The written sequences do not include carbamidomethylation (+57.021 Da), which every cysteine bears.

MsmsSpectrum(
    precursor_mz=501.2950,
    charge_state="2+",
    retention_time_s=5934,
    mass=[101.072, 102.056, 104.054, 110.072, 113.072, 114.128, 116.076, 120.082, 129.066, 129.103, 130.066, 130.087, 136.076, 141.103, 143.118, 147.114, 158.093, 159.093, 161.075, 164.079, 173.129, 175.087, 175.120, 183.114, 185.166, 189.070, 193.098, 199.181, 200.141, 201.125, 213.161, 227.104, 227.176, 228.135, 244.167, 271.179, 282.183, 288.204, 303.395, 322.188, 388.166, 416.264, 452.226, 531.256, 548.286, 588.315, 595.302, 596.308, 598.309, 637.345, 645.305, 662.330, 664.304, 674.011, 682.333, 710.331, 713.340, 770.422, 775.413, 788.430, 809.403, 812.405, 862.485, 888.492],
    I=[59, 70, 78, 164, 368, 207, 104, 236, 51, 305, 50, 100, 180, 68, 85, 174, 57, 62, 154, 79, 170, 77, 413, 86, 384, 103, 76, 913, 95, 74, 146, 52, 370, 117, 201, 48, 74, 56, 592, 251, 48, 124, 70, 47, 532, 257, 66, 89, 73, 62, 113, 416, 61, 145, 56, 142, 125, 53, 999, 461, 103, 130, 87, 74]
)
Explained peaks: y1 +R (175.120), y2 +F (322.188), y4 +PE (548.286), y5 +N (662.330), y6 +I (775.413), y7 +I (888.492), b2 +LI (227.176), y1-NH3 (158.093), y4-NH3 (531.256), y5-NH3 (645.305), a2 (199.181), E immonium (102.056), F immonium (120.082)
Best match: LIINPEFR [99%]
Modifications: none
Formula: C47H76N12O12
Calculated monoisotopic mass: 1000.5706 Da
Error: +4.9 ppm
Matched intensity: 40%
Cleavages seen: 6 of 7
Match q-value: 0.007
Observed mass: 1000.575 Da
Order taken from the database: P5-E6

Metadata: Organism(s): Drosophila melanogaster. Larvae grown on holidic food with light or isotope-labelled serine; total larval proteins reduced, alkylated, trypsin-digested, desalted on C18; LC-MS/MS on Q Exactive HF. The digesting enzyme was trypsin. The method of fragmentation was HCD.